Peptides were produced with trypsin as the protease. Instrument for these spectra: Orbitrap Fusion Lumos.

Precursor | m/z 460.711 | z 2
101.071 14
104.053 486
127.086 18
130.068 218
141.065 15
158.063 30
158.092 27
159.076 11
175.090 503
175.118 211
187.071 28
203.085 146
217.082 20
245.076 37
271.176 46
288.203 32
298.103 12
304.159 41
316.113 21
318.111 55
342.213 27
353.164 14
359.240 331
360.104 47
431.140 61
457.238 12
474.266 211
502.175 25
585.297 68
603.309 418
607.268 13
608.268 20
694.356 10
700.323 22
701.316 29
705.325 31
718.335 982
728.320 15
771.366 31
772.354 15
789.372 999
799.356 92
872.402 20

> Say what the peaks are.
- 175.12: y(1)
- 288.20: y(2)
- 359.24: y(3)
- 474.27: y(4)
- 603.31: y(5)
- 718.34: y(6)
- 789.37: y(7)
- 203.09: b(2)
- 318.11: b(3)
- 158.09: y(1)-NH3
- 271.18: y(2)-NH3
- 342.21: y(3)-NH3
- 457.24: y(4)-NH3
- 585.30: y(5)-H2O
- 700.32: y(6)-H2O
- 701.32: y(6)-NH3
- 771.37: y(7)-H2O
- 175.09: a(2)
- 159.08: int. AD-CO
- 187.07: int. AD
- 217.08: int. DE-CO
- 245.08: int. DE
- 298.10: int. ADE-H2O
- 316.11: int. ADE
- 360.10: int. DED
- 431.14: int. ADED
- 104.05: M immonium

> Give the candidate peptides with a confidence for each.
MADEDALR (near certain)

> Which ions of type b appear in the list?
b2 and b3.

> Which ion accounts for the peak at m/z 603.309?
That peak, m/z 603.309, is y(5): the last 5 residues (EDALR), charge 1+.

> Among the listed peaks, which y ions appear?
y1, y2, y3, y4, y5, y6 and y7.